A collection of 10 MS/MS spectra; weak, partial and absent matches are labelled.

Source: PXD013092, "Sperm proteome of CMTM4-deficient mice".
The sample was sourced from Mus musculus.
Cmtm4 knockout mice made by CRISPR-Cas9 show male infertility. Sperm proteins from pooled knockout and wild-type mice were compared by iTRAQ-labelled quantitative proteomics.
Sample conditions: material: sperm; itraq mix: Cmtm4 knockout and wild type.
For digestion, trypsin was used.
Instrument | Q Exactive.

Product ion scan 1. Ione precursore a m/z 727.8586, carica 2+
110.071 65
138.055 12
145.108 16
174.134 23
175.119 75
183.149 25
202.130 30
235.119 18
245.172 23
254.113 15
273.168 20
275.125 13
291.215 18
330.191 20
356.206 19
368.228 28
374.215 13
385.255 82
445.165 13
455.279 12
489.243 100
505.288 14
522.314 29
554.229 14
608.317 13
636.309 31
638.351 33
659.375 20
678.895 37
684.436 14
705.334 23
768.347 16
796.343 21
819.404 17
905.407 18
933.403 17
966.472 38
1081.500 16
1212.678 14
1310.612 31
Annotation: 175.119 is y1+ | 385.255 is y3+ | 522.314 is y4+ | 659.375 is y5+ | 330.191 is y5++ | 819.404 is y6+ | 966.472 is y7+ | 1081.500 is y8+ | 202.130 is b1+ | 273.168 is b2+ | 374.215 is b3+ | 489.243 is b4+ | 636.309 is b5+ | 796.343 is b6+ | 933.403 is b7+ | 368.228 is y3-NH3+ | 505.288 is y4-NH3+ | 356.206 is b3-H2O+ | 174.134 is a1+ | 245.172 is a2+ | 608.317 is a5+ | 768.347 is a6+ | 905.407 is a7+ | 235.119 is internal HP | 275.125 is internal HH | 445.165 is internal FC[+57.0215]H | 110.071 is imm(H) | 145.108 is cleaved tag
Candidate peptides: {"[+144.1021]-GATDFC[+57.0215]HHPLR": "almost certain"}

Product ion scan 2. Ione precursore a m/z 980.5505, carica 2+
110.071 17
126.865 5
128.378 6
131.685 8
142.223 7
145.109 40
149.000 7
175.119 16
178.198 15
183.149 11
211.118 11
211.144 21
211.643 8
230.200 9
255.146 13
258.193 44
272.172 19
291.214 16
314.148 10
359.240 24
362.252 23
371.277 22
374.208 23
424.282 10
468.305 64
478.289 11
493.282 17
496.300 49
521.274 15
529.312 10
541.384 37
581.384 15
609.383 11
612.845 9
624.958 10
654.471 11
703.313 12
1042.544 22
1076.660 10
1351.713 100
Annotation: 175.119 is y1+ | 272.172 is y2+ | 1351.713 is y11+ | 258.193 is b1+ | 359.240 is b2+ | 496.300 is b3+ | 609.383 is b4+ | 255.146 is y2-NH3+ | 478.289 is b3-H2O+ | 230.200 is a1+ | 468.305 is a3+ | 581.384 is a4+ | 183.149 is internal IP-CO | 211.144 is internal IP | 314.148 is internal NAQ | 374.208 is internal PLY | 521.274 is internal PLYF | 110.071 is imm(H) | 145.109 is cleaved tag
Candidate peptides: {"[+144.1021]-ITHIPLYFVNAQFPR": "highly likely"}

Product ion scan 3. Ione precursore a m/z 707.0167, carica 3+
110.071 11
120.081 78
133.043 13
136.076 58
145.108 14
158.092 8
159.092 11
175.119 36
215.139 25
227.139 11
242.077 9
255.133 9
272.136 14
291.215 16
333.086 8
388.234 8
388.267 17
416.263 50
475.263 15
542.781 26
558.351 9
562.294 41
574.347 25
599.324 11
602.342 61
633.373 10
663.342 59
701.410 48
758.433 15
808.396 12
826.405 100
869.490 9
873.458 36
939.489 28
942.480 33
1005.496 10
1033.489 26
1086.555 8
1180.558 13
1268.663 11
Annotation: 175.119 is y1+ | 388.234 is y3+ | 475.263 is y4+ | 562.294 is y5+ | 663.342 is y6+ | 826.405 is y7+ | 939.489 is y8+ | 1086.555 is y9+ | 416.263 is b3+ | 602.342 is b4+ | 701.410 is b5+ | 758.433 is b6+ | 873.458 is b7+ | 1033.489 is b8+ | 1180.558 is b9+ | 158.092 is y1-NH3+ | 272.136 is y2-NH3+ | 808.396 is y7-H2O+ | 388.267 is a3+ | 574.347 is a4+ | 1005.496 is a8+ | 333.086 is internal GDC[+57.0215] | 120.081 is imm(F) | 133.043 is imm(C(cam)) | 136.076 is imm(Y) | 159.092 is imm(W) | 145.108 is cleaved tag
Candidate peptides: {"[+144.1021]-TGLWVGDC[+57.0215]FIYTSSVNR": "almost certain"}

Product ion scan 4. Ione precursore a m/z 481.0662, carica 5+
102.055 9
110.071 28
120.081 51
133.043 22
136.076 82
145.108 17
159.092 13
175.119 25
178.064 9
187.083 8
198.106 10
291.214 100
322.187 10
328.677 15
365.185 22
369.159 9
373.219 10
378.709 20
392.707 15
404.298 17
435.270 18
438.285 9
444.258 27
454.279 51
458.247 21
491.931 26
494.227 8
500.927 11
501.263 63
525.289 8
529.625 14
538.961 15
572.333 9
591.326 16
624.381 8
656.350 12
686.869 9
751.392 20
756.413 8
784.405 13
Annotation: 291.214 is y1+ | 454.279 is y2+ | 624.381 is y4+ | 365.185 is b5++ | 494.227 is b7++ | 686.869 is b9++ | 458.247 is b9+++ | 751.392 is b10++ | 501.263 is b10+++ | 538.961 is b11+++ | 102.055 is imm(E) | 136.076 is imm(Y) | 145.108 is cleaved tag
Candidate peptides: {"[+144.1021]-SRPEDEELK[+144.1021]ELYGLYK[+144.1021]": "almost certain"}

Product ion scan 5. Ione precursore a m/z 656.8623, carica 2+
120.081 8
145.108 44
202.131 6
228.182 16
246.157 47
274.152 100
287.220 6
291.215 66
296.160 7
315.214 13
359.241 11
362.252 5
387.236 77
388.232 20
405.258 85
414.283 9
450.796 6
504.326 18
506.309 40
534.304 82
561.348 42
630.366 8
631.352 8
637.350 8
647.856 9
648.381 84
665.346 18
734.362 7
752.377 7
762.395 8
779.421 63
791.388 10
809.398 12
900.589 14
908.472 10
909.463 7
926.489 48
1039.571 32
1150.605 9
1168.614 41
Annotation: 291.215 is y1+ | 405.258 is y2+ | 504.326 is y3+ | 561.348 is y4+ | 648.381 is y5+ | 779.421 is y6+ | 926.489 is y7+ | 1039.571 is y8+ | 274.152 is b1+ | 387.236 is b2+ | 534.304 is b3+ | 665.346 is b4+ | 752.377 is b5+ | 809.398 is b6+ | 908.472 is b7+ | 388.232 is y2-NH3+ | 630.366 is y5-H2O+ | 631.352 is y5-NH3+ | 762.395 is y6-NH3+ | 909.463 is y7-NH3+ | 734.362 is b5-H2O+ | 791.388 is b6-H2O+ | 246.157 is a1+ | 359.241 is a2+ | 506.309 is a3+ | 637.350 is a4+ | 647.856 is p-H2O++ | 120.081 is imm(F) | 145.108 is cleaved tag
Candidate peptides: {"[+144.1021]-ELFMSGVNK[+144.1021]": "almost certain"}

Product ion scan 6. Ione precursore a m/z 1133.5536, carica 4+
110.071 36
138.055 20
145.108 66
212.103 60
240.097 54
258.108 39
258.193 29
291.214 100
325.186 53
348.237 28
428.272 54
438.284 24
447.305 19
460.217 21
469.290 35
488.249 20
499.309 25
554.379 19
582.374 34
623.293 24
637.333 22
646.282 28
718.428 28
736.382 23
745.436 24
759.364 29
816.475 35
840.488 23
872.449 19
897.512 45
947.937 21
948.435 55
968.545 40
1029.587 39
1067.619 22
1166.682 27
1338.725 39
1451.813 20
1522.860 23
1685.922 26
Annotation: 291.214 is y1+ | 348.237 is y2+ | 447.305 is y3+ | 1029.587 is y8+ | 460.217 is b3+ | 646.282 is b5+ | 759.364 is b6+ | 872.449 is b7+ | 110.071 is imm(H) | 145.108 is cleaved tag
Candidate peptides: {"[+144.1021]-AEDEGIIC[+57.0215]VEGMAGGAVHIDYNC[+57.0215]VPSVIYTHPEVAWVGK[+144.1021]": "about even"}

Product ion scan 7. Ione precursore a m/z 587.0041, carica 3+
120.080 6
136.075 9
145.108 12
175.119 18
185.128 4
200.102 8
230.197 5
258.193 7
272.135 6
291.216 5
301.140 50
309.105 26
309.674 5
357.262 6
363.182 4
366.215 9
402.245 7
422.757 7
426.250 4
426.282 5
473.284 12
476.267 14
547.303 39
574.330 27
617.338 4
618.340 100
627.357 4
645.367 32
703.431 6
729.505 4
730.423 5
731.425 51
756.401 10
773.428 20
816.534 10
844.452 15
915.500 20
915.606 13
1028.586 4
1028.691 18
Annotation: 175.119 is y1+ | 402.245 is y3+ | 473.284 is y4+ | 574.330 is y5+ | 645.367 is y6+ | 773.428 is y7+ | 915.500 is y9+ | 1028.586 is y10+ | 363.182 is b2+ | 476.267 is b3+ | 547.303 is b4+ | 618.340 is b5+ | 731.425 is b6+ | 272.135 is y2-NH3+ | 627.357 is y6-H2O+ | 756.401 is y7-NH3+ | 703.431 is a6+ | 185.128 is internal LA | 200.102 is internal AQ | 145.108 is cleaved tag
Candidate peptides: {"[+144.1021]-SMLAALIAAQATALNR": "almost certain"}

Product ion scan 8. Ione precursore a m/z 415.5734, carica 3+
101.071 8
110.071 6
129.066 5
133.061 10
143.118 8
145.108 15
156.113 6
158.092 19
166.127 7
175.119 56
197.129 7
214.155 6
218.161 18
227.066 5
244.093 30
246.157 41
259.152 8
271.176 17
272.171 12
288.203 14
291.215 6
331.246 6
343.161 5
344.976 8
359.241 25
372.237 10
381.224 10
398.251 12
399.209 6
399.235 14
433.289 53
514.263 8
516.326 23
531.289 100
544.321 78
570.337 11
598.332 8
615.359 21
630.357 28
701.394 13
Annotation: 175.119 is y1+ | 288.203 is y2+ | 531.289 is y4+ | 630.357 is y5+ | 701.394 is y6+ | 246.157 is b1+ | 359.241 is b2+ | 544.321 is b4+ | 615.359 is b5+ | 158.092 is y1-NH3+ | 271.176 is y2-NH3+ | 399.235 is y3-NH3+ | 514.263 is y4-NH3+ | 398.251 is b3-H2O+ | 598.332 is b5-NH3+ | 218.161 is a1+ | 331.246 is a2+ | 516.326 is a4+ | 244.093 is internal DQ | 343.161 is internal VDQ | 101.071 is imm(Q) | 145.108 is cleaved tag
Candidate peptides: {"[+144.1021]-TIGQAVDQIR": "almost certain"}

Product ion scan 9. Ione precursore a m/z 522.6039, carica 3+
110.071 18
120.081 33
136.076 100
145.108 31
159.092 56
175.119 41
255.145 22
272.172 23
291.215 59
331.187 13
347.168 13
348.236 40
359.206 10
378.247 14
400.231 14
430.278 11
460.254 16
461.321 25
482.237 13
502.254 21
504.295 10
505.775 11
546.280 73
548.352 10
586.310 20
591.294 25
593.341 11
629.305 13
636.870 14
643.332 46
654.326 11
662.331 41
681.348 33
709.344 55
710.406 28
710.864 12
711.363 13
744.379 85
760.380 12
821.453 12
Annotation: 175.119 is y1+ | 272.172 is y2+ | 400.231 is y3+ | 586.310 is y4+ | 643.332 is y5+ | 744.379 is y6+ | 331.187 is b1+ | 546.280 is b3+ | 709.344 is b4+ | 255.145 is y2-NH3+ | 502.254 is y8-NH3++ | 681.348 is a4+ | 136.076 is imm(Y) | 159.092 is imm(W) | 145.108 is cleaved tag
Candidate peptides: {"[+144.1021]-WTNYLTGWQPR": "almost certain"}

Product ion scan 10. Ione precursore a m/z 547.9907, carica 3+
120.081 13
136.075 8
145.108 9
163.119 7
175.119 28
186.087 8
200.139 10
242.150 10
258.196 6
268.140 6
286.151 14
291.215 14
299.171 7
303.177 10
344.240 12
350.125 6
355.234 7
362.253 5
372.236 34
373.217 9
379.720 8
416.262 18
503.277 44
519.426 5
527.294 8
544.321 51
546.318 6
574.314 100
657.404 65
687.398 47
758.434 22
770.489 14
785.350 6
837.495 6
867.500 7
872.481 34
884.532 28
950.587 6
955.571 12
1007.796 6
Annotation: 175.119 is y1+ | 303.177 is y2+ | 416.262 is y3+ | 544.321 is y4+ | 657.404 is y5+ | 770.489 is y6+ | 884.532 is y7+ | 955.571 is y8+ | 372.236 is b3+ | 503.277 is b4+ | 574.314 is b5+ | 687.398 is b6+ | 758.434 is b7+ | 872.481 is b8+ | 286.151 is y2-NH3+ | 527.294 is y4-NH3+ | 867.500 is y7-NH3+ | 344.240 is a3+ | 546.318 is a5+ | 186.087 is internal AN | 242.150 is internal LQ | 299.171 is internal LAN | 355.234 is internal LLQ | 145.108 is cleaved tag
Candidate peptides: {"[+144.1021]-AGVMALANLLQIQR": "almost certain"}